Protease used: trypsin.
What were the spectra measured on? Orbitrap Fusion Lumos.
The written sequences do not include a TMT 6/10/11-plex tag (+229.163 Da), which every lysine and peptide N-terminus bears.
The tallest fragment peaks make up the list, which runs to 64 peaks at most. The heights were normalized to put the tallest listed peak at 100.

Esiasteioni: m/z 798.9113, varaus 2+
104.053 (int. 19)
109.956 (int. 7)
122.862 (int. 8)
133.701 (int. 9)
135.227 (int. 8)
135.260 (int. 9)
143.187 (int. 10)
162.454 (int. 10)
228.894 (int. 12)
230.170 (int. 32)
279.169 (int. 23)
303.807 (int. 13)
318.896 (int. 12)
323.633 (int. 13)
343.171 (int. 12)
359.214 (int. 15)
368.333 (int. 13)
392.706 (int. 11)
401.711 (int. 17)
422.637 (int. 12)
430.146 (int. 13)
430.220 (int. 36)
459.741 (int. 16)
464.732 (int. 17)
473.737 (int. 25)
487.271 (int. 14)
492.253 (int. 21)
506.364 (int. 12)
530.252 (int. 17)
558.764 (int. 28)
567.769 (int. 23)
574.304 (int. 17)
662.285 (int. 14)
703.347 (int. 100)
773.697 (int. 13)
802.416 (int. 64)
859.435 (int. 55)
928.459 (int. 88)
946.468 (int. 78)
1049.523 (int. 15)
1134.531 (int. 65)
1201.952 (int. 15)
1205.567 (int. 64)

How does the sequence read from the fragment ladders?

With a charge of 2+, the precursor at m/z 798.9113 amounts to 1595.808 Da as a neutral molecule.

b ladder as read from the N-terminus, with a proton (1.007) as the base:
b1 359.214: +358.207 = E with the terminal +229.16
b2 487.271: +128.057 = Q
b3 574.304: +87.033 = S
b4 703.347: +129.043 = E
b5 802.416: +99.069 = V
b6 859.435: +57.019 = G
b7 946.468: +87.033 = S
b9 1134.531: +188.063 = maybe G + M, or S + T; order not shown
b10 1205.567: +71.036 = A
From the last b ion to the whole peptide (MH+, less water): 373.24 = unidentified residues

Combined: EQSEVGS[188.063]A[373.24]. These steps give only the mass of each gap.

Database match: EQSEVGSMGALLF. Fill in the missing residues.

188.063 = MG (calculated 188.062)
373.24 = LLF (calculated 373.237)
Total: 1595.807 Da calculated, 1595.808 Da from the precursor.

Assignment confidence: firm, 99%
Peak annotations:
* 703.347 = b_4
* 928.459 = b_7-H2O
* 946.468 = b_7
* 1134.531 = b_9
* 1205.567 = b_10
* 802.416 = b_5
* 859.435 = b_6
* 230.170 = whole tag
* 279.169 = y_2
* 104.053 = imm. M
* 574.304 = b_3
* 359.214 = b_1
* 487.271 = b_2